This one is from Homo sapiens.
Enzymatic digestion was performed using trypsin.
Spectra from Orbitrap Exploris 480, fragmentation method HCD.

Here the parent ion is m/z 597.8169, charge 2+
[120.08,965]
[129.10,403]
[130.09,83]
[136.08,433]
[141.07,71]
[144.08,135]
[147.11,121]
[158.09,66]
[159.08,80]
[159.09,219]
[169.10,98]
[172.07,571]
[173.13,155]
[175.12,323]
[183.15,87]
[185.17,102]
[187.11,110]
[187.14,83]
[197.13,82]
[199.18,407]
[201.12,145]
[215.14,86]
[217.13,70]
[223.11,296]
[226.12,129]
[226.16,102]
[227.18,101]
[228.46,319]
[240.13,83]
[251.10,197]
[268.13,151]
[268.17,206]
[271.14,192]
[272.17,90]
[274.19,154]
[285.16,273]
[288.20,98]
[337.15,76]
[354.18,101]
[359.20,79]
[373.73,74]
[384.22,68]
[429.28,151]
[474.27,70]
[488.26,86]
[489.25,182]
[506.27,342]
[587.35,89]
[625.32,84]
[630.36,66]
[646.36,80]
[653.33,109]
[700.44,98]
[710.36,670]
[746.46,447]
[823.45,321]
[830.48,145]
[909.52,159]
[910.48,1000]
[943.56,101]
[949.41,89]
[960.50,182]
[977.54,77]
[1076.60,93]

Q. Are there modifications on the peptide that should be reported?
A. No modification to report.

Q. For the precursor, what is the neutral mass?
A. Neutral mass = 2 × (m/z − 1.00728) = 1193.619 Da.

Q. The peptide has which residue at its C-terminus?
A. Arginine [R].

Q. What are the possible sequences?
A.
1. NGLSLGFPFSR	99%

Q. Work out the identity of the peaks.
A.
175.12,y1
506.27,y4
653.33,y5
710.36,y6
823.45,y7
910.48,y8
172.07,b2
285.16,b3
158.09,y1-NH3
488.26,y4-H2O
489.25,y4-NH3
268.13,b3-NH3
354.18,b4-H2O
144.08,a2
173.13,int(LS-CO)
201.12,int(LS)
120.08,immonium F

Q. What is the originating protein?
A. Transcriptional repressor RHIT (ZNF205, O95201), residues 157 to 167.